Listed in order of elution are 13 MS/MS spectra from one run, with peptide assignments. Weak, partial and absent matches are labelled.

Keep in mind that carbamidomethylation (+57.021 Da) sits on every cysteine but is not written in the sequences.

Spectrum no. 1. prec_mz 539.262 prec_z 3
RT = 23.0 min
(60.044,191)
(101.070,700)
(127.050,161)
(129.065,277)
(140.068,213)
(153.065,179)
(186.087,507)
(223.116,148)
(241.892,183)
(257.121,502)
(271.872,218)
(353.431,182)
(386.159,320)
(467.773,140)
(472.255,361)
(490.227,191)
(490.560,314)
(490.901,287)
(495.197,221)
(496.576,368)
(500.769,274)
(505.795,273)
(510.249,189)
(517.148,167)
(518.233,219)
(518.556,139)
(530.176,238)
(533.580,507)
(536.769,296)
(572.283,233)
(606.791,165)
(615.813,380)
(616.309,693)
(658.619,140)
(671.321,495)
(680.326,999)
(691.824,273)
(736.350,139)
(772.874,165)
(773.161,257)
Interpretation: AGQESAEGDELPTRR
ID confidence: 0.99
Also possible: none
Chemical formula: C64H106N22O27
Ions assigned:
- y8^2+, 472.255
- y9^2+, 536.769
- y10^2+, 572.283
- y11^2+, 615.813
- y12^2+, 680.326
- y13^3+, 496.576
- y14^2+, 772.874
- b2, 129.065
- b3, 257.121
- y11-18^2+, 606.791
- y12-18^2+, 671.321
- a2, 101.070
- prec-17^3+, 533.580
- int. GQ, 186.087
- immonium S, 60.044

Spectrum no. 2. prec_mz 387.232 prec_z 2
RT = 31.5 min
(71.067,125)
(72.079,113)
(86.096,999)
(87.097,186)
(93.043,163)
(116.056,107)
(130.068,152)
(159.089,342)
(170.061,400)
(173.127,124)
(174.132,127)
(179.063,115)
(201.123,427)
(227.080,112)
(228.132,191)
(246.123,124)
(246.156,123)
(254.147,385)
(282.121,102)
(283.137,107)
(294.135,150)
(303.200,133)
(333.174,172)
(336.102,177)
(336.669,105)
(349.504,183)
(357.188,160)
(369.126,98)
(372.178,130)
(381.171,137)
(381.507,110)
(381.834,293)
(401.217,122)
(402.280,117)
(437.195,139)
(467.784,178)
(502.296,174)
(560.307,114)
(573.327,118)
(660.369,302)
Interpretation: LSALVDR
ID confidence: 0.95
Also possible: none
Chemical formula: C33H60N10O11
Ions assigned:
- y4, 502.296
- y5, 573.327
- y6, 660.369
- b2, 201.123
- b3-18, 254.147
- a2, 173.127
- immonium V, 72.079
- immonium L/I, 86.096

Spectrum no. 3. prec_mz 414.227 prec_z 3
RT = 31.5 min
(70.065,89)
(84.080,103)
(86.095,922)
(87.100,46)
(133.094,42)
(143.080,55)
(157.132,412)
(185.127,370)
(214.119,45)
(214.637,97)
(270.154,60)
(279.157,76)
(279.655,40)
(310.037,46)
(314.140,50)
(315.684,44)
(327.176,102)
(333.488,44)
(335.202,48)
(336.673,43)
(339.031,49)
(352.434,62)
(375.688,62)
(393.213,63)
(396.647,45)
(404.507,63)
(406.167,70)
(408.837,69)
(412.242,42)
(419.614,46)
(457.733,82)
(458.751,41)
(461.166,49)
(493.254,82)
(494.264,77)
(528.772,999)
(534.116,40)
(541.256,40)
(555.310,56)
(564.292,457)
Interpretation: LAAAELDEPRR
ID confidence: 0.99
Also possible: none
Chemical formula: C52H89N17O18
Ions assigned:
- y3^2+, 214.637
- y4^2+, 279.157
- y5^2+, 336.673
- y6^2+, 393.213
- y7^2+, 457.733
- y8^2+, 493.254
- y9^2+, 528.772
- y10^2+, 564.292
- b2, 185.127
- y4-18^2+, 270.154
- a2, 157.132
- int. AA, 143.080
- int. AAA, 214.119
- immonium P, 70.065
- immonium L/I, 86.095
- immonium L/I iso1, 87.100

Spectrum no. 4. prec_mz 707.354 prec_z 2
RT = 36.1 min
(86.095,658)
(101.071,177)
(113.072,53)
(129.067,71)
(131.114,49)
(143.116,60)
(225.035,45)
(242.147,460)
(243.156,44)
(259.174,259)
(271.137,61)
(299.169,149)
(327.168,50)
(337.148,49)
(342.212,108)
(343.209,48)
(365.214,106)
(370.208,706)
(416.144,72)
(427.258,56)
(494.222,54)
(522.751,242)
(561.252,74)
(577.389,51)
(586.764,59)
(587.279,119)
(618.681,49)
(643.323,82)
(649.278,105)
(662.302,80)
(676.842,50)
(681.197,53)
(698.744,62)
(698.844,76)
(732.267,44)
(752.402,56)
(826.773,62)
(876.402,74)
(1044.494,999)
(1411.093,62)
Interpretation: AGLQPADVTEQER
ID confidence: 0.99
Also possible: none
Chemical formula: C58H96N18O23
Ions assigned:
- y4, 561.252
- y5, 662.302
- y7, 876.402
- y9, 1044.494
- y9^2+, 522.751
- y11^2+, 643.323
- b2, 129.067
- b3, 242.147
- b4, 370.208
- b8, 752.402
- a2, 101.071
- a4, 342.212
- prec-17^2+, 698.844
- int. GLQ, 299.169
- immonium L/I, 86.095

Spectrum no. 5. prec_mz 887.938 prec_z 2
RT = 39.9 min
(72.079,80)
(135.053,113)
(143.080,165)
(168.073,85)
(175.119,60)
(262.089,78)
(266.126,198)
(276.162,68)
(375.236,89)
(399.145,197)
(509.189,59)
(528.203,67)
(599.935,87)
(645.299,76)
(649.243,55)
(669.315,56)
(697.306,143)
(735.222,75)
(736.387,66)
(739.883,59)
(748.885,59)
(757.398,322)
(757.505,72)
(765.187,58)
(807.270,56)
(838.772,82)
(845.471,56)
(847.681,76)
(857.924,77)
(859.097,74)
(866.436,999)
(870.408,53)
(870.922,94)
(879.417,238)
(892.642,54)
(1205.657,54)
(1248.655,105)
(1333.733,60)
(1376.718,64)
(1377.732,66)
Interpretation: GPGIDEQDPEALAHAVR
ID confidence: 0.60
Also possible: none of these (confidence 0.40)
Ions assigned:
- y1, 175.119
- b7, 697.306
- prec-17^2+, 879.417
- immonium V, 72.079

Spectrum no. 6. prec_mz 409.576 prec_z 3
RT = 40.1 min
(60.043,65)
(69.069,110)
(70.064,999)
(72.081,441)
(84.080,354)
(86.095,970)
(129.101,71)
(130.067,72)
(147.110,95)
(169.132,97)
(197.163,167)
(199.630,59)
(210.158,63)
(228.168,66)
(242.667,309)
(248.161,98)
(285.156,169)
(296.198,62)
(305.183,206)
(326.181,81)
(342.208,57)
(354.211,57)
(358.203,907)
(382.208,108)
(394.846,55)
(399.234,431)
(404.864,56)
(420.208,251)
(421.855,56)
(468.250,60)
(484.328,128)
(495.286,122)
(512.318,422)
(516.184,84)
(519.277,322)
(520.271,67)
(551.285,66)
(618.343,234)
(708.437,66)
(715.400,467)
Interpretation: KVNGIPVVDGTK
ID confidence: 0.99
Also possible: none
Chemical formula: C54H95N15O17
Ions assigned:
- y1, 147.110
- y2, 248.161
- y3, 305.183
- y4, 420.208
- y5, 519.277
- y6, 618.343
- y7, 715.400
- y7^2+, 358.203
- b2, 228.168
- b3, 342.208
- b4, 399.234
- b5, 512.318
- b7, 708.437
- y1-18, 129.101
- b2-18, 210.158
- b4-17, 382.208
- b5-17, 495.286
- int. NGI, 285.156
- int. PVV, 296.198
- immonium P, 70.064
- immonium V, 72.081
- immonium K-17, 84.080
- immonium L/I, 86.095

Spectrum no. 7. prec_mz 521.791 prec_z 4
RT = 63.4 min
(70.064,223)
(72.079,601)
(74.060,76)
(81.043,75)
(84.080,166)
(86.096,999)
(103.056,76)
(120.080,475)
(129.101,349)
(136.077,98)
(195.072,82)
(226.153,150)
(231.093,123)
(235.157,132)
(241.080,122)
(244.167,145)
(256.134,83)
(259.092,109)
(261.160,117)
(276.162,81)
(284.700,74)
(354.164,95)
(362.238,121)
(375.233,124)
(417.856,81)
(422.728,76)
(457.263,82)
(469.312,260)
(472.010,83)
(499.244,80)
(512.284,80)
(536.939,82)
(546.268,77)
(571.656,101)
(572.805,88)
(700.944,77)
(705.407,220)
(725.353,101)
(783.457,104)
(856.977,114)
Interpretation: EEIFGVSDRPITATVPKPK
ID confidence: 0.90
Also possible: none
Chemical formula: C94H154N24O29
Ions assigned:
- y1^2+, 74.060
- y2, 244.167
- y4, 469.312
- y4^2+, 235.157
- y5^2+, 284.700
- y13^2+, 705.407
- y15^2+, 783.457
- y16^2+, 856.977
- y16^3+, 571.656
- b2, 259.092
- y1-18, 129.101
- y2-18, 226.153
- b2-18, 241.080
- b3-18, 354.164
- a2, 231.093
- int. IF, 261.160
- immonium P, 70.064
- immonium V, 72.079
- immonium K-17, 84.080
- immonium L/I, 86.096
- immonium F, 120.080

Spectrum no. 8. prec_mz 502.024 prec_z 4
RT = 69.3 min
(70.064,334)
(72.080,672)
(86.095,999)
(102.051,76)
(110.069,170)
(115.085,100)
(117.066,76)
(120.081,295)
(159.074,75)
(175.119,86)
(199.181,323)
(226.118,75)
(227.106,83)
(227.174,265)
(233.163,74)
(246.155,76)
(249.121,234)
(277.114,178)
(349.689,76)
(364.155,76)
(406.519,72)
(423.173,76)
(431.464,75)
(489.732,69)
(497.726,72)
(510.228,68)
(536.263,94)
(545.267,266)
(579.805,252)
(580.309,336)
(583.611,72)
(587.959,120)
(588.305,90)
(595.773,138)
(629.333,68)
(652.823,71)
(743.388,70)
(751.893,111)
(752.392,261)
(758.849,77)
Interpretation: LLFETGSVPEHIIEQHR
ID confidence: 0.90
Also possible: none
Chemical formula: C90H141N25O27
Ions assigned:
- y1, 175.119
- y9^2+, 579.805
- y10^2+, 629.333
- y13^2+, 751.893
- b2, 227.174
- y13-17^2+, 743.388
- a2, 199.181
- int. TG, 159.074
- immonium P, 70.064
- immonium V, 72.080
- immonium L/I, 86.095
- immonium H, 110.069
- immonium F, 120.081
- y9^2+ iso1, 580.309

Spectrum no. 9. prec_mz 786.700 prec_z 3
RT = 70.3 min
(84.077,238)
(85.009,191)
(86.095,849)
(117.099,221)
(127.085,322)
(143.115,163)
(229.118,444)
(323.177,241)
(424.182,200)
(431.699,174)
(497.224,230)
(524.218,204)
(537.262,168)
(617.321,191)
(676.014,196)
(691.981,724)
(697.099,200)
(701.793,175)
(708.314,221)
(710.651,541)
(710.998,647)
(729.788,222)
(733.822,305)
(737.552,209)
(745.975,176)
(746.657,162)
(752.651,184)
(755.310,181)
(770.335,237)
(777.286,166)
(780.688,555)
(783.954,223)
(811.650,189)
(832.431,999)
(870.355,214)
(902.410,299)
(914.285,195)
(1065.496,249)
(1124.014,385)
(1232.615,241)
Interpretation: LDGPTANCCHPGFVPSSSLWR
ID confidence: 0.60
Also possible: none of these (confidence 0.40)
Ions assigned:
- y7, 832.431
- y15^2+, 902.410
- y19^2+, 1065.496
- b2, 229.118
- b6-18, 537.262
- b14-17^2+, 755.310
- prec-18^3+, 780.688
- immonium L/I, 86.095

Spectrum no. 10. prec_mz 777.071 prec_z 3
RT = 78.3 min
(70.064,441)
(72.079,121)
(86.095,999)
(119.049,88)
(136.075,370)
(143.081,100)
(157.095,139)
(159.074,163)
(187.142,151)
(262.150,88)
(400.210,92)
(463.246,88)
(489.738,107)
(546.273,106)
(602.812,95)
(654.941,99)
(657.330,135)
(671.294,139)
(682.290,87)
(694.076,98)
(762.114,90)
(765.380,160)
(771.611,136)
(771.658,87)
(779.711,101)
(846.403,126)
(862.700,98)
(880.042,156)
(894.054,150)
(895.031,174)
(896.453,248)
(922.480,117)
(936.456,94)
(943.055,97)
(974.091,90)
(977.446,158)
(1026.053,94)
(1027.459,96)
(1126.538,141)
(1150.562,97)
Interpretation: GGPHTPDLAMIIETPEIHASSR
ID confidence: 0.90
Also possible: none
Chemical formula: C100H161N29O33S
Ions assigned:
- y2, 262.150
- y7^2+, 400.210
- y8, 896.453
- y10, 1126.538
- b9, 846.403
- b10, 977.446
- immonium P, 70.064
- immonium L/I, 86.095

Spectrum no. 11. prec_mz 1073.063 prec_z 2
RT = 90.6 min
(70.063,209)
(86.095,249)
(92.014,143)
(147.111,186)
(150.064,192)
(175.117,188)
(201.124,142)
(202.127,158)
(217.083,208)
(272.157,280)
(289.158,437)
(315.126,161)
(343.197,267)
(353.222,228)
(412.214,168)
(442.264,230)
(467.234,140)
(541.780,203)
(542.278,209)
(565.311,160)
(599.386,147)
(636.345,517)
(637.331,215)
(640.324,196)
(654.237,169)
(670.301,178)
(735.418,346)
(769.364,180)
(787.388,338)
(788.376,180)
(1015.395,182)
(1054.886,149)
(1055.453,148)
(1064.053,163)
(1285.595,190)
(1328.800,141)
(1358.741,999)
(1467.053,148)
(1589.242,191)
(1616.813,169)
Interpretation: AVSLASEEPINAEVVAYLNR
ID confidence: 0.90
Also possible: none
Chemical formula: C94H153N25O32
Ions assigned:
- y1, 175.117
- y2, 289.158
- y4, 565.311
- y5, 636.345
- y6, 735.418
- y12, 1358.741
- y14, 1616.813
- b5, 442.264
- b8, 787.388
- b4-18, 353.222
- b7-18, 640.324
- b8-18, 769.364
- prec-18^2+, 1064.053
- int. SL, 201.124
- int. SE, 217.083
- int. SLA, 272.157
- immonium P, 70.063
- immonium L/I, 86.095

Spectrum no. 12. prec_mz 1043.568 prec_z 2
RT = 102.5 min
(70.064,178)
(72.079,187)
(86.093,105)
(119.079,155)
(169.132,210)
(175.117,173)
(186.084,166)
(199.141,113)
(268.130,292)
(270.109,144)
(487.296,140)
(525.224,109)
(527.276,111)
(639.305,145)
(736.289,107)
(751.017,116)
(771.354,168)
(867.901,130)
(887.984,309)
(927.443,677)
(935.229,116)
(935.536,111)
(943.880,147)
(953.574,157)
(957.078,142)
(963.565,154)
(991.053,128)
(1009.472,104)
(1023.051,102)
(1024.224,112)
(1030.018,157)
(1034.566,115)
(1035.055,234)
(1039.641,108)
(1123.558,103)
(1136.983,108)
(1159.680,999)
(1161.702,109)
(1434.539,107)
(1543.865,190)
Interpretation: QGVEEIDGVPVYSLINVVR
ID confidence: 0.90
Also possible: none
Chemical formula: C93H152N24O30
Ions assigned:
- y1, 175.117
- y4, 487.296
- y8, 963.565
- y10, 1159.680
- y14, 1543.865
- b2, 186.084
- b7, 771.354
- b9, 927.443
- b11, 1123.558
- b3-17, 268.130
- b5-18, 525.224
- b6-17, 639.305
- prec-18^2+, 1034.566
- prec-17^2+, 1035.055
- int. VV, 199.141
- immonium P, 70.064
- immonium V, 72.079

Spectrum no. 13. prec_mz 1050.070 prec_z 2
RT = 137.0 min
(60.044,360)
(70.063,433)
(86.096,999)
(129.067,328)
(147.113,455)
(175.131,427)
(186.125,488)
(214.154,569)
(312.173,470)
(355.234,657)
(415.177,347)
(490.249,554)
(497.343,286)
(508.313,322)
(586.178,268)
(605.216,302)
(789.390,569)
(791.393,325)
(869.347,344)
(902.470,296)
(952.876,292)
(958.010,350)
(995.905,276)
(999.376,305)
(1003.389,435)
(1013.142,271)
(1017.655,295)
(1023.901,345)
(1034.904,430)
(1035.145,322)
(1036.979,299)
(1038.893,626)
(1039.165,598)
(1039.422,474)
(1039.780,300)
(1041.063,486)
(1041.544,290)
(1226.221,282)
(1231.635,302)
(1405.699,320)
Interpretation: QLLGLDDISEILGELDLDK
ID confidence: 0.90
Also possible: none
Chemical formula: C92H155N21O34
Ions assigned:
- y1, 147.113
- y4, 490.249
- y7, 789.390
- y8, 902.470
- y11, 1231.635
- b3, 355.234
- b5-17, 508.313
- a2, 214.154
- prec-18^2+, 1041.063
- prec-17^2+, 1041.544
- immonium S, 60.044
- immonium L/I, 86.096

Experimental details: The origin of the sample is Haloferax mediterranei ATCC 33500. Sample details: strain: R-4 (ATCC 33500); material: membrane fraction (detergent micelles); genotype: wild type; treatment: anaerobic with 50 mM nitrate (denitrifying); time: 6 days anaerobic incubation; medium: 20% salt water with 0.5% yeast extract; extract: Triton X-100 solubilised membrane proteins; method: reversed-phase peptide LC, positive ESI QTOF, Auto MS/MS. Digest: trypsin. The experiment used CID for fragmentation.